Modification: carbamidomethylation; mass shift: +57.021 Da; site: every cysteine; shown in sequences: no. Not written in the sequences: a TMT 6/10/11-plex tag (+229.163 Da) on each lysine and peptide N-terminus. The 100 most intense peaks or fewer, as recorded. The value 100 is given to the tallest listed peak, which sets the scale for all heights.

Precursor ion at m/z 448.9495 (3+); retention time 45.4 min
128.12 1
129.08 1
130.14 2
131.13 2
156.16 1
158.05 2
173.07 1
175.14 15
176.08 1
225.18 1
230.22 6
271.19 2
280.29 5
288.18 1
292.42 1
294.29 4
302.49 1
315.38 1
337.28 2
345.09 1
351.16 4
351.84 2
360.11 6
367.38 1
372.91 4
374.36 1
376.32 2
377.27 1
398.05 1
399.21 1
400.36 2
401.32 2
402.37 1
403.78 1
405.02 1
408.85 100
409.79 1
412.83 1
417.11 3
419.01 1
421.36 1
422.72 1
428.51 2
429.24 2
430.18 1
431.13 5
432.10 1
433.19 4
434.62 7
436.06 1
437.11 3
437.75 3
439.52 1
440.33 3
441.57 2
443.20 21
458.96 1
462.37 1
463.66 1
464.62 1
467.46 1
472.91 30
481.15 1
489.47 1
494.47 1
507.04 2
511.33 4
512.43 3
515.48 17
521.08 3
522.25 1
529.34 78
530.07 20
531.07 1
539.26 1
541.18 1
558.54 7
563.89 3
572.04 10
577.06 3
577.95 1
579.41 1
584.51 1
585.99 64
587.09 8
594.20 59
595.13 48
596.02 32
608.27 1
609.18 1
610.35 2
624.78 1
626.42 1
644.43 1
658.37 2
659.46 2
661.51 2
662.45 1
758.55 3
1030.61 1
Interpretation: KNDQLLR
Est. probability: 0.95
PTMs: only the fixed ones | Chemical formula: C53[13C]8H107N15[15N]2O16 | Theoretical neutral mass: 1343.8291 Da | Mass error: -1.8 ppm | Protein: Inositol polyphosphate 5-phosphatase K (Inpp5k, Q8C5L6) | Position in protein: 246-252 | Taxon: Mus musculus | Measured neutral mass: 1343.827 Da
Assigned peaks:
408.85,b3++
529.34,y4 or b5++
585.99,b6++
472.91,b4++
443.20,parent-H2O+++
175.14,y1
351.16,b2++
294.29,b1++
577.06,b6-H2O++
758.55,y6
158.05,y1-NH3

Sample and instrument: The sample analysed here came from Mus musculus. The digestion used trypsin. Instrument: Orbitrap Fusion Lumos, CID. The fragment scans are low resolution (about ±0.5 m/z).